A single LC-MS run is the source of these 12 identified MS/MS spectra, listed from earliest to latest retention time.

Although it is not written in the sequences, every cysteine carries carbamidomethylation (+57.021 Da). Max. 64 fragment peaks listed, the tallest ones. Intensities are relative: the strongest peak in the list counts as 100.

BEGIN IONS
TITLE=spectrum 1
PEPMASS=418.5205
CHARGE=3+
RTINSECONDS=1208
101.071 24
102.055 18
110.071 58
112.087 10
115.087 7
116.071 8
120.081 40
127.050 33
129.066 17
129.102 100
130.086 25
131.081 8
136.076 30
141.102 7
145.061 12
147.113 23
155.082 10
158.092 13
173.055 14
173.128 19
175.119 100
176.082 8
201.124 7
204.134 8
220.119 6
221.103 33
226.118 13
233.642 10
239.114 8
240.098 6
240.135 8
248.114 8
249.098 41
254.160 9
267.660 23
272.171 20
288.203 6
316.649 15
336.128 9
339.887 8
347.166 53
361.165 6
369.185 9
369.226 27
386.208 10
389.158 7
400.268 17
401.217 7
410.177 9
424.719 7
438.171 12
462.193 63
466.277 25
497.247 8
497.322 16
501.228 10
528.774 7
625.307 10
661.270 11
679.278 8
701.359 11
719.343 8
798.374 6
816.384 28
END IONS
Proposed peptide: GDQHPGSIDGDR
Probability correct: 0.99
Modified residues: none
Calculated mass: 1252.5432 Da
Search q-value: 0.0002
Explained peaks:
ion	m/z
y1	175.12
y4	462.19
imm(H)	110.07
y3	347.17
y8	816.38
imm(Q)	101.07
b2	173.06
y1-NH3	158.09
a2	145.06
b4	438.17
b7-H2O	661.27
imm(R-NH3)	112.09
a4	410.18
b7	679.28
y8-H2O	798.37

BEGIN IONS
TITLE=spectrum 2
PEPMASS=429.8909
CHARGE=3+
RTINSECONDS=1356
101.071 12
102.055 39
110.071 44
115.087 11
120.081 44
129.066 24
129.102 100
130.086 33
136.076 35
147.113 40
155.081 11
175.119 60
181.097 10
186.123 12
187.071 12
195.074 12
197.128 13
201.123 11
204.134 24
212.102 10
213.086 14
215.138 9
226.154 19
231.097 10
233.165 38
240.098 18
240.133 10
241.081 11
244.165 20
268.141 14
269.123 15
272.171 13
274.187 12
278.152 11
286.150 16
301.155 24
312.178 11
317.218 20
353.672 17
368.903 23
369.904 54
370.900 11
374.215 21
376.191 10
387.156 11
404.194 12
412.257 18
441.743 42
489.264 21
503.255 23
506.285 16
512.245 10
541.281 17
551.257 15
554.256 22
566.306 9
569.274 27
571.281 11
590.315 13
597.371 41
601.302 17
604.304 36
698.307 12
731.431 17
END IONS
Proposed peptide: KVDNNLTEAQR
Probability correct: 0.90
Modified residues: none
Calculated mass: 1286.6579 Da
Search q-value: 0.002
Explained peaks:
ion	m/z
y1	175.12
imm(E)	102.06
y5	604.30
y4	503.26
b5-NH3	554.26
y3	374.22
b5++	286.15
imm(Q)	101.07
b5	571.28

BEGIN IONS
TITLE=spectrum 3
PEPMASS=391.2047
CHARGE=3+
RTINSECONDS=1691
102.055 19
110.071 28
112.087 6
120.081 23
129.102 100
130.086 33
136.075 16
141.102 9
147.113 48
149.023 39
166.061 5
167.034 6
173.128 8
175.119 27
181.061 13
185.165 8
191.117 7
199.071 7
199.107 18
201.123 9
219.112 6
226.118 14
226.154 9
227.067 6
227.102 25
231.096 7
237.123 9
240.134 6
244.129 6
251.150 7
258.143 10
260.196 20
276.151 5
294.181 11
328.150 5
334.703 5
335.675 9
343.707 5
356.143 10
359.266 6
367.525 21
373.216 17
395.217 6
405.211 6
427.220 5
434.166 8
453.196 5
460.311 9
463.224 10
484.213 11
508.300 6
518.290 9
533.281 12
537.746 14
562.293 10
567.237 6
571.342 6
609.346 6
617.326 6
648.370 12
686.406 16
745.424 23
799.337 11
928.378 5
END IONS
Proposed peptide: APEEPPKEFK
Probability correct: 0.90
Modified residues: none
Calculated mass: 1170.5921 Da
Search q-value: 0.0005
Explained peaks:
ion	m/z
y1-H2O	129.10
y1	147.11
y1-NH3	130.09
y6	745.42
imm(F)	120.08
y9+++	367.53
imm(E)	102.06
y6++	373.22
y5	648.37
y2	294.18
int. PEE	356.14
a2	141.10
y3-H2O	405.21
int. PEEP	453.20

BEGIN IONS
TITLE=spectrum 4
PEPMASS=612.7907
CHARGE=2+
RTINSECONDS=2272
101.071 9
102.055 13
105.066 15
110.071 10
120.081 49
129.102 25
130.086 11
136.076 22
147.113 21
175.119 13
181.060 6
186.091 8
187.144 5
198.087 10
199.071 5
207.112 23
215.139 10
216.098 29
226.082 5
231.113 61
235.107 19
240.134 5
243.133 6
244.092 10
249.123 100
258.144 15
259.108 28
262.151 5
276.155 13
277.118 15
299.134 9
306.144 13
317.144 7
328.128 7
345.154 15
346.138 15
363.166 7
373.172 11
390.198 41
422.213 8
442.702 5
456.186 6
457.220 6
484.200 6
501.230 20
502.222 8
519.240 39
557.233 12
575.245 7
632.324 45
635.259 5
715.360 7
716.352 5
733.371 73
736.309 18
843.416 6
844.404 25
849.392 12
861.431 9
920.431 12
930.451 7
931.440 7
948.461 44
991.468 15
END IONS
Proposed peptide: EFSQTLENEK
Probability correct: 0.99
Modified residues: none
Calculated mass: 1223.5670 Da
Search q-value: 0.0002
Explained peaks:
ion	m/z
a2	249.12
y6	733.37
imm(F)	120.08
y5	632.32
y8	948.46
y3	390.20
y4	519.24
int. SQ	216.10
b2-H2O	259.11
y1-H2O	129.10
y7-NH3	844.40
int. FS-CO	207.11
y1	147.11
y4-H2O	501.23
int. FS	235.11
b3-H2O	346.14
b2	277.12
int. FSQ-H2O	345.15
y2-H2O	258.14
a1	102.06
y2	276.16
y1-NH3	130.09
y3-NH3	373.17
int. SQ-H2O	198.09
int. EN	244.09
int. TL	215.14
y7	861.43
imm(Q)	101.07
int. SQT-H2O	299.13
y7-H2O++	422.21
int. SQT	317.14
y6-H2O	715.36
y8-NH3	931.44
int. FSQ	363.17
b5-H2O	575.25
y8-H2O	930.45
int. LE	243.13
y7-H2O	843.42
int. TL-CO	187.14
int. EN-H2O	226.08

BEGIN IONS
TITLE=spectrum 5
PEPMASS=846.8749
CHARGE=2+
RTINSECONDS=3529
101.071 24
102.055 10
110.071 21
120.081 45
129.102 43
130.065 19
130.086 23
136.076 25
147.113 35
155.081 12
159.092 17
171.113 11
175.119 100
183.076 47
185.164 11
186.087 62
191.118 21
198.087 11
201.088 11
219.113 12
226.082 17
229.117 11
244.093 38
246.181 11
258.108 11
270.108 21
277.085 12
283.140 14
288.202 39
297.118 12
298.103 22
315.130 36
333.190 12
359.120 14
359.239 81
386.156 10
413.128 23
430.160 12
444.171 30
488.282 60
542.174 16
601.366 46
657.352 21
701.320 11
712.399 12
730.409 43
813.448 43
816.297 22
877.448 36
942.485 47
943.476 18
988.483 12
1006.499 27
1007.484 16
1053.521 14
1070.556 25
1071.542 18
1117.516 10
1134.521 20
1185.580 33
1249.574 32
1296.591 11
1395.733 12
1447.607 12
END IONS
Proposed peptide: (+42.01)-SANEDQEM(+15.99)ELEALR
Probability correct: 0.99
Modified residues: acetylation on the N-terminus and oxidation on M8
Calculated mass: 1691.7308 Da
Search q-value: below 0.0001
Explained peaks:
ion	m/z
y1	175.12
y3	359.24
int. AN	186.09
y4	488.28
y8-CH4SO	942.49
b2-H2O	183.08
y5	601.37
y6	730.41
y7-CH4SO	813.45
y2	288.20
int. NE	244.09
y7	877.45
b3	315.13
y10-CH4SO	1185.58
y10	1249.57
b4	444.17
imm(Q)	101.07
b3-NH3	298.10
b7	816.30
int. NE-H2O	226.08
b5-NH3	542.17
int. NED	359.12
y8-H2O	988.48
y6-H2O	712.40
int. ANED	430.16
b3-H2O	297.12
int. EM(+15.99)	277.09
int. QE	258.11
b2	201.09
a1	102.06
y9-NH3	1117.52

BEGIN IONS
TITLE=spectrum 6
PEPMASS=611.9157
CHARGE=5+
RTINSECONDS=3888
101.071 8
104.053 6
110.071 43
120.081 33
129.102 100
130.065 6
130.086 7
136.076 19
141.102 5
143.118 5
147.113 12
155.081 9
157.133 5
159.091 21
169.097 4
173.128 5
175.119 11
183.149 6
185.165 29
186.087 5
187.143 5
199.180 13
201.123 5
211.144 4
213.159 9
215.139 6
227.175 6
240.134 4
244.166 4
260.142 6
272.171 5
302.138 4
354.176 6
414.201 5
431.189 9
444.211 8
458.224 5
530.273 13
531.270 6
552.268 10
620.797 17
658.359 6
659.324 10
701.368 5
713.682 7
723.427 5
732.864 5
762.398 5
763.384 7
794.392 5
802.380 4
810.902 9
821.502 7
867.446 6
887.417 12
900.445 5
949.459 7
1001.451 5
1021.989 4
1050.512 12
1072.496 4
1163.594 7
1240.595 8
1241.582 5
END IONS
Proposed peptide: MKPGFEVKPPELDPLHPAANPMEHFAR
Probability correct: 0.90
Modified residues: none
Calculated mass: 3054.5208 Da
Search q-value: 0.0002
Explained peaks:
ion	m/z
imm(H)	110.07
imm(F)	120.08
y11++	620.80
y7	887.42
y1	175.12
y5	659.32
int. PPELD	552.27
int. PGFE	431.19
y11	1240.60
y7++	444.21
y19+++	713.68
b2	260.14
imm(M)	104.05
int. PAAN	354.18
y24+++	900.45
y14++	794.39
y11+++	414.20
y8	1001.45
int. PAA	240.13
y9	1072.50

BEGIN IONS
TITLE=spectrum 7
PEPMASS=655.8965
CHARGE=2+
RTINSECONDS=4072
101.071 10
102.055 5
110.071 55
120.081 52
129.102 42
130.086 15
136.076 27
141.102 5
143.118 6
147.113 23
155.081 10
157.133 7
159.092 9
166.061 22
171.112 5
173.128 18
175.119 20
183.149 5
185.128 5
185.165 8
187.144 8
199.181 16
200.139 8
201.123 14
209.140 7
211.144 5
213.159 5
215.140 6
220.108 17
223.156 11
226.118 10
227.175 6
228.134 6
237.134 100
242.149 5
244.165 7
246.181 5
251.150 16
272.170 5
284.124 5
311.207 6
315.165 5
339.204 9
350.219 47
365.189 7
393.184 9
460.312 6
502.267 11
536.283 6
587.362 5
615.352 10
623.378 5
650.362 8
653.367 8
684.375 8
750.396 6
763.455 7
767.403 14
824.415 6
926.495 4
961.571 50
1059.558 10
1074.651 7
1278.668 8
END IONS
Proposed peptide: VHIPGAIYLSIK
Probability correct: 0.90
Modified residues: none
Calculated mass: 1309.7758 Da
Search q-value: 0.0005
Explained peaks:
ion	m/z
b2	237.13
imm(H)	110.07
y9	961.57
b3	350.22
y1-H2O	129.10
imm(Y)	136.08
y1	147.11
y1-NH3	130.09
int. PGAIY	502.27
int. PGAIYL	615.35
int. PGA	226.12
int. IPGA	339.20
y10	1074.65
a2	209.14
y4	460.31
y5	623.38
int. GAI	242.15

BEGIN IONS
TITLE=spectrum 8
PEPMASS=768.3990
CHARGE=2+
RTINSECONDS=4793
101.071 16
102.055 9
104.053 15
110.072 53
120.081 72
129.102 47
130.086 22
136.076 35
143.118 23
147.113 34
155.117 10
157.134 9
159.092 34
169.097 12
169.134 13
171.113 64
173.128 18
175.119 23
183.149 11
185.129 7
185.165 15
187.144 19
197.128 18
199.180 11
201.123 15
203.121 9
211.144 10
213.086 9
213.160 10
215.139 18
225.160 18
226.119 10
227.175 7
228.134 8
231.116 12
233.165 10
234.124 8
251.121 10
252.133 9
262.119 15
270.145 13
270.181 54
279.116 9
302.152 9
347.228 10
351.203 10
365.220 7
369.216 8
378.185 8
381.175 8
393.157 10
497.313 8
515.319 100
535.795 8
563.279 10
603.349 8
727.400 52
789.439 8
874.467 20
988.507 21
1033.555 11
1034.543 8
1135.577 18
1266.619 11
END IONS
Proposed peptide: VAVMFNFPDPATVK
Probability correct: 0.99
Modified residues: none
Calculated mass: 1534.7854 Da
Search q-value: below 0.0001
Explained peaks:
ion	m/z
y5	515.32
imm(F)	120.08
b2	171.11
b3	270.18
y7	727.40
y1-H2O	129.10
y1	147.11
a2	143.12
y1-NH3	130.09
y9	988.51
y8	874.47
y10	1135.58
int. TV-CO	173.13
int. FN	262.12
imm(M)	104.05
int. TV	201.12
int. PAT	270.15
int. PA	169.10
int. VM	231.12
y11	1266.62
int. MFN	393.16
y3	347.23
int. MF-CO	251.12
int. AVM	302.15
int. PAT-H2O	252.13
int. MF	279.12
int. VM-CO	203.12
int. PD	213.09
int. PDPA	381.18
int. VMF	378.19
int. PATV	369.22
y5-H2O	497.31
int. FN-CO	234.12

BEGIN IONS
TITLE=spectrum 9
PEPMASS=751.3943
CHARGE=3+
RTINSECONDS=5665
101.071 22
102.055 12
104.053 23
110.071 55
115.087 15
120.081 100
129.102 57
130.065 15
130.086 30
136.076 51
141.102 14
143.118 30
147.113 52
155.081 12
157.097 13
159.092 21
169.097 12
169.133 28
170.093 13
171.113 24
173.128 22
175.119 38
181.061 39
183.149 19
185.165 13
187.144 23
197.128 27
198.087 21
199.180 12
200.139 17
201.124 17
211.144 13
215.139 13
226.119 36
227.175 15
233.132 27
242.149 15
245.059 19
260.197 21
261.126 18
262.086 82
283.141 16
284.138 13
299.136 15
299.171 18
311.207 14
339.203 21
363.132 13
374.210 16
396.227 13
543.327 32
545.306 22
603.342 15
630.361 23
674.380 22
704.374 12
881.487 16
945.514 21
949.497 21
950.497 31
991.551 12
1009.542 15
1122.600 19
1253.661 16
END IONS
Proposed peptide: NM(+15.99)TPQGLQIMIEHLSPWIK
Probability correct: 0.90
Modified residues: oxidation on M2
Calculated mass: 2251.1493 Da
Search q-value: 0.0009
Explained peaks:
ion	m/z
b2	262.09
y1-H2O	129.10
imm(H)	110.07
y1	147.11
y4	543.33
y1-NH3	130.09
imm(M)	104.05
y5	630.36
imm(Q)	101.07
b2-CH4SO	198.09
imm(W)	159.09
y2	260.20
y16++	945.51
b2-NH3	245.06
int. QGL	299.17
int. PQG	283.14
y10	1253.66
y8	1009.54
b3-CH4SO	299.14
b3	363.13
imm(E)	102.06

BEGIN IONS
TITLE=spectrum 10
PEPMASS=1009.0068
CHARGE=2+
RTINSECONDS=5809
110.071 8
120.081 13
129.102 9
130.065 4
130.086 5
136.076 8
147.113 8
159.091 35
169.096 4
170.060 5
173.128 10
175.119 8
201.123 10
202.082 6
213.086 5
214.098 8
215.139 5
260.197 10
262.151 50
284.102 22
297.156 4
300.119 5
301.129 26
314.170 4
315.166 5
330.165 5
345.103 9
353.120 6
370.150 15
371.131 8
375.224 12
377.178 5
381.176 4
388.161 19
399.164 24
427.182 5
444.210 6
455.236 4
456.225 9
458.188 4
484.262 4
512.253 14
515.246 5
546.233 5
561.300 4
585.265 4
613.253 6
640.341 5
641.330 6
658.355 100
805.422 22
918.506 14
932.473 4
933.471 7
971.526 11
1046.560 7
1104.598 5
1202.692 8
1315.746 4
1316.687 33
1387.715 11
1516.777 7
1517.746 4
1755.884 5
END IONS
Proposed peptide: WNSLEAPDSVLFPWDLK
Probability correct: 0.99
Modified residues: none
Calculated mass: 2015.9993 Da
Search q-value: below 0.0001
Explained peaks:
ion	m/z
y5	658.36
imm(W)	159.09
y11	1316.69
b2	301.13
int. PWD	399.16
b2-NH3	284.10
y6	805.42
b3	388.16
b3-H2O	370.15
int. PWDL	512.25
y7	918.51
imm(F)	120.08
y3	375.22
y12	1387.72
y2	260.20
int. SL-CO	173.13
int. SL	201.12
y1-H2O	129.10
b3-NH3	371.13
y1	147.11
y13	1516.78
int. NSLE	444.21
y5-NH3	641.33
int. NS	202.08
y9	1104.60
int. FPWD	546.23
y5-H2O	640.34
y1-NH3	130.09
int. PD	213.09
int. PDS	300.12
int. SLE	330.17
int. NSL	315.17
y4	561.30
int. LEA	314.17
int. AP	169.10
int. NSL-H2O	297.16

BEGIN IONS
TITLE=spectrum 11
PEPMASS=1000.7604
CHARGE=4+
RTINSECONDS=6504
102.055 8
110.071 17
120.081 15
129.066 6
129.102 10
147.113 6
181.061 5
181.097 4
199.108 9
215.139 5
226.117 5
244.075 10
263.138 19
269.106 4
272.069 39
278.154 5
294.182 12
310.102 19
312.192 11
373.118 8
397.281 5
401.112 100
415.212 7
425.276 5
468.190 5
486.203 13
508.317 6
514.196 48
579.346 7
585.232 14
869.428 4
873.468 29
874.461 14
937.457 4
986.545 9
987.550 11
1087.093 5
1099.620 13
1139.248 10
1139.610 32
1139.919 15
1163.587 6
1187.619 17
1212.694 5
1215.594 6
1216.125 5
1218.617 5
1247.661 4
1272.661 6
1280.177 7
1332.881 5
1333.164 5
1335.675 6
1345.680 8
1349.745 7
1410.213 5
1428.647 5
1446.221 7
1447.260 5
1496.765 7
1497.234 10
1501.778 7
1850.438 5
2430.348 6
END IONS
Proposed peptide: (-17.03)-QCELAPTLLTAMEGKPQPQQDSLMHLLIPTLFHMK
Probability correct: 0.90
Modified residues: cyclisation to pyroglutamate on the N-terminus
Calculated mass: 3999.0130 Da
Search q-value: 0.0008
Explained peaks:
ion	m/z
b3	401.11
b4	514.20
b2	272.07
y7	873.47
imm(H)	110.07
y20++	1187.62
imm(F)	120.08
b5	585.23
y9	1099.62
a4	486.20
int. PTL-H2O	294.18
int. PTL	312.19
y8 13C	987.55
y1-H2O	129.10
y30+++	1139.25
a2	244.08
int. PT	199.11
y8	986.55
imm(E)	102.06
a3	373.12
y3	415.21
y22++	1280.18
y1	147.11
y23-H2O++	1335.68
b11-H2O	1163.59
y10	1212.69
y2	278.15
int. TL	215.14
int. PTLL	425.28
y24++	1410.21
int. PQ	226.12
int. PT-H2O	181.10
int. MH	269.11

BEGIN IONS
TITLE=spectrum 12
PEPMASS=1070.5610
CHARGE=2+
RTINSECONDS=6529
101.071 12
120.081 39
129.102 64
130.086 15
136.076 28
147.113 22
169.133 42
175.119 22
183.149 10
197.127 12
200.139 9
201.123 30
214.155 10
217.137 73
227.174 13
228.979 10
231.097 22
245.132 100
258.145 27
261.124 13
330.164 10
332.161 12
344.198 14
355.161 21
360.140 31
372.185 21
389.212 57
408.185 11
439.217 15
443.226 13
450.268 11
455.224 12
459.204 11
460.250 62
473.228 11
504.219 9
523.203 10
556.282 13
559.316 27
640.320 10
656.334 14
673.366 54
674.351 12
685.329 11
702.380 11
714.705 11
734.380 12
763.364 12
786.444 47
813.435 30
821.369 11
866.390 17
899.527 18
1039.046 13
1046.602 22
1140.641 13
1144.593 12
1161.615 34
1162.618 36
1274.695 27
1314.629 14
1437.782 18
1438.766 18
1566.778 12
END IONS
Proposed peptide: LMVTEEYIDFLLNVANQK
Probability correct: 0.90
Modified residues: none
Calculated mass: 2139.0922 Da
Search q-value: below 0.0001
Explained peaks:
ion	m/z
b2	245.13
a2	217.14
y1-H2O	129.10
y4	460.25
y3	389.21
y6	673.37
y7	786.44
imm(F)	120.08
y10 13C	1162.62
y10	1161.62
int. TEE	360.14
int. VT	201.12
imm(Y)	136.08
y5	559.32
y2-NH3	258.15
y11	1274.70
int. TE	231.10
y1	147.11
y9	1046.60
y3-NH3	372.19
y8	899.53
y12	1437.78
b7	866.39
y1-NH3	130.09
b3	344.20
y6-NH3	656.33
b5-H2O	556.28
y4-NH3	443.23
int. LL	227.17
int. MVT	332.16
imm(Q)	101.07
y10-NH3	1144.59
b6-H2O	685.33
int. VTEE	459.20
int. TEEY	523.20
int. VTE	330.16

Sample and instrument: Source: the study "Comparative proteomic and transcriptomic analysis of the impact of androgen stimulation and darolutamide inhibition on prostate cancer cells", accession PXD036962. Organism of origin: Homo sapiens. Sample conditions: strain: VCaP; material: prostate cancer cell line. Protease: trypsin. Instrument: Q Exactive Plus; fragmentation: HCD.